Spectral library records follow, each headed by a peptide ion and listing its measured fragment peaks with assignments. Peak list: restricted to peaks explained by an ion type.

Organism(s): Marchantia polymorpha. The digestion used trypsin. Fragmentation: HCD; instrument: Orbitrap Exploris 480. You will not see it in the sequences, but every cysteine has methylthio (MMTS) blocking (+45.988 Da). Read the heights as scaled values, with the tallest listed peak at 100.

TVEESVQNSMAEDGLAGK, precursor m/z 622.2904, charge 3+
1) 173.128:100.00 [a2]
2) 760.382:58.98 [y8]
3) 201.123:36.21 [b2]
4) 689.345:27.51 [y7]
5) 275.171:25.49 [y3]
6) 560.304:22.78 [y6]
7) 891.423:21.92 [y9]
8) 445.276:20.81 [y5]
9) 204.134:19.65 [y2]
10) 978.457:12.98 [y10]
11) 328.113:12.67 [EES-H2O internal]
12) 528.229:11.21 [b5-H2O]
13) 129.102:10.18 [y1-H2O]
14) 627.296:9.91 [b6-H2O]
15) 1092.501:9.13 [y11]
16) 546.239:8.29 [b5]
17) 259.092:7.82 [EE internal]
18) 346.124:7.43 [EES internal]
19) 147.113:6.67 [y1]
20) 330.166:6.60 [b3]
21) 242.150:6.30 [GLA internal]
22) 459.207:6.30 [b4]
23) 243.108:5.95 [QN internal]
24) 974.440:5.58 [b9]
25) 671.335:5.55 [y7-H2O]
26) 1075.468:5.22 [y11-NH3]
27) 773.368:5.06 [b7]
28) 129.066:4.99 [AG internal]
29) 645.311:4.98 [b6]
30) 187.108:4.96 [y2-NH3]
31) 388.255:4.53 [y4]
32) 1203.537:4.46 [y12-NH3]
33) 286.138:4.19 [DGL internal]
34) 229.118:4.14 [VE internal]
35) 184.072:3.96 [NS-H2O internal]
36) 241.082:3.94 [EE-H2O internal]
37) 601.778:3.93 [y12-H2O^2]
38) 742.372:3.71 [y8-H2O]
39) 202.082:3.63 [NS internal]
40) 228.134:3.49 [VQ internal]
41) 201.087:3.49 [AE internal]
42) 315.165:3.40 [SVQ internal]
43) 373.136:3.38 [AEDG internal]
44) 231.097:3.25 [EE-CO internal]
45) 174.087:3.18 [NS-CO internal]
46) 330.140:3.10 [QNS internal]
47) 302.098:3.04 [EDG internal]
48) 312.131:3.03 [QNS-H2O internal]
49) 173.092:2.82 [AE-CO internal]
Confidence in the match: 0.99

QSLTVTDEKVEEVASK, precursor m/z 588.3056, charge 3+
1) 129.102:100.00 [y1-H2O]
2) 617.811:69.09 [y11^2]
3) 761.403:66.65 [y7]
4) 173.128:54.10 [SL-CO internal]
5) 234.144:50.73 [y2]
6) 662.334:50.20 [y6]
7) 717.868:33.76 [y13^2]
8) 305.181:33.54 [y3]
9) 667.345:32.57 [y12^2]
10) 147.113:31.40 [y1]
11) 727.361:29.91 [b7-H2O]
12) 201.123:29.49 [SL internal]
13) 582.302:27.47 [prec-H2O^3]
14) 413.202:26.86 [b4-NH3]
15) 1234.614:26.83 [y11]
16) 500.768:24.40 [y9-H2O^2]
17) 889.498:22.83 [y8]
18) 198.087:22.60 [b2-H2O]
19) 509.774:21.53 [y9^2]
20) 856.402:20.98 [b8-H2O]
21) 533.291:19.12 [y5]
22) 567.286:18.38 [y10^2]
23) 404.249:17.26 [y4]
24) 1133.568:16.56 [y10]
25) 130.086:16.11 [y1-NH3]
26) 216.097:14.88 [b2]
27) 445.252:14.72 [y8^2]
28) 217.081:14.48 [TD internal]
29) 1018.540:13.07 [y9]
30) 216.134:12.20 [y2-H2O]
31) 188.103:11.82 [a2]
32) 284.160:10.81 [SLT-H2O internal]
33) 312.154:10.56 [b3-NH3]
34) 311.171:10.45 [b3-H2O]
35) 215.139:10.32 [LT internal]
36) 199.071:10.21 [b2-NH3]
37) 412.218:10.13 [b4-H2O]
38) 774.411:10.02 [y14^2]
39) 511.286:9.78 [b5-H2O]
40) 346.124:9.76 [TDE internal]
41) 358.160:9.64 [VEE internal]
42) 302.170:8.92 [SLT internal]
43) 187.144:8.69 [LT-CO internal]
44) 644.324:8.01 [y6-H2O]
45) 708.865:7.48 [y13-H2O^2]
46) 709.356:6.85 [y13-NH3^2]
47) 609.306:6.63 [y11-H2O^2 iso1]
48) 197.128:6.51 [LT-H2O internal]
49) 608.807:6.46 [y11-H2O^2]
50) 817.928:6.15 [y15^2]
51) 658.340:5.92 [y12-H2O^2]
52) 258.144:5.85 [y5-H2O^2]
53) 229.118:5.57 [VE internal]
54) 357.212:5.03 [EKV internal]
55) 671.330:4.56 [b12-H2O^2]
56) 542.285:4.56 [b10-H2O^2]
57) 329.182:4.50 [b3]
58) 984.502:4.45 [b9-H2O]
59) 429.199:4.19 [EEVA internal]
60) 259.092:4.15 [EE internal]
61) 743.391:4.03 [y7-H2O]
62) 189.087:4.02 [TD-CO internal]
63) 1333.683:3.65 [y12]
64) 474.219:3.51 [TDEK internal]
65) 436.740:3.51 [y8-NH3^2]
66) 340.150:3.44 [VEE-H2O internal]
67) 457.229:3.39 [VEEV internal]
68) 1216.604:3.37 [y11-H2O]
69) 515.280:3.28 [y5-H2O]
Confidence in the match: 0.99

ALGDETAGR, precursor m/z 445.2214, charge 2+
1) 705.315:100.00 [y7]
2) 157.133:78.71 [a2]
3) 533.266:25.27 [y5]
4) 185.128:14.42 [b2]
5) 404.224:13.05 [y4]
6) 175.119:10.04 [y1]
7) 648.293:7.07 [y6]
8) 303.178:5.25 [y3]
9) 158.092:4.73 [y1-NH3]
10) 515.256:4.44 [y5-H2O]
11) 687.306:3.59 [y7-H2O]
12) 242.150:3.25 [b3]
13) 173.055:3.11 [GD internal]
14) 818.396:2.99 [y8]
15) 630.288:2.13 [y6-H2O]
16) 232.140:1.90 [y2]
Confidence in the match: 0.99